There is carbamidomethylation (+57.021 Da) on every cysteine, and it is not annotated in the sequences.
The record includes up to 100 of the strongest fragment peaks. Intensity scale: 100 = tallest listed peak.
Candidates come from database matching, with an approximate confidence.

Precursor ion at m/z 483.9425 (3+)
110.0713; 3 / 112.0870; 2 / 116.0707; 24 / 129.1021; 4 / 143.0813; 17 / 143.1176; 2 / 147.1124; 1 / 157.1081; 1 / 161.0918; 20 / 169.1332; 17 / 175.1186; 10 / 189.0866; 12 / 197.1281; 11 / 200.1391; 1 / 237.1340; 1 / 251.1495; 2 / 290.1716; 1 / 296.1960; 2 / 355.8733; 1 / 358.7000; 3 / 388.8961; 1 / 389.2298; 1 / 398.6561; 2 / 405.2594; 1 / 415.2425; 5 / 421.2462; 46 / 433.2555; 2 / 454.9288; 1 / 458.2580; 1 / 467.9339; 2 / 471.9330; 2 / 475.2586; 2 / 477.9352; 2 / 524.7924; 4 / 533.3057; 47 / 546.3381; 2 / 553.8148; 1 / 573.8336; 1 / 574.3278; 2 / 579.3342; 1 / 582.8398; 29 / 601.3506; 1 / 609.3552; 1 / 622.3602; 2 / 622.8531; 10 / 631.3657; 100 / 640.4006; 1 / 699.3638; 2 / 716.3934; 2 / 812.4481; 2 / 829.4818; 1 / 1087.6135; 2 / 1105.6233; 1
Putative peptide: STPVVHLHFTRR (prob. 99%)
Modified residues: none | Elemental formula: C65H104N22O16 | Calculated monoisotopic mass: 1448.8001 Da | Share of listed intensity explained: 84% | Measured neutral mass: 1448.806 Da | Order not shown by the fragments: V5-H6, F9-R11
Ion assignments:
H immonium	110.0713
R-NH3 immonium	112.0870
y1-H2O	157.1081
a2	161.0918
int(PV-CO)	169.1332
y1	175.1186
b2	189.0866
int(PV)	197.1281
int(VH)	237.1340
int(HL)	251.1495
y4 2+	290.1716
int(PVV)	296.1960
y5 2+	358.7000
y9 3+	388.8961
y9 3+ 13C	389.2298
y6 2+	415.2425
y10 3+	421.2462
int(PVVH)	433.2555
y11 3+	454.9288
y7-NH3 2+	475.2586
precursor-H2O 3+	477.9352
y8-NH3 2+	524.7924
y8 2+	533.3057
int(PVVHL)	546.3381
y9-H2O 2+	573.8336
y9-NH3 2+	574.3278
y4	579.3342
y9 2+	582.8398
y10-H2O 2+	622.3602
y10-NH3 2+	622.8531
y10 2+	631.3657
y5-NH3	699.3638
y5	716.3934
y6-NH3	812.4481
y6	829.4818

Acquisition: Sample source (organism): Homo sapiens. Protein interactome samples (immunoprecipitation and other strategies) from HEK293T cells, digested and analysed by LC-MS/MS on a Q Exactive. Sample conditions: strain: HEK293T; material: cells. Cleavage enzyme: trypsin. Fragmentation technique: HCD.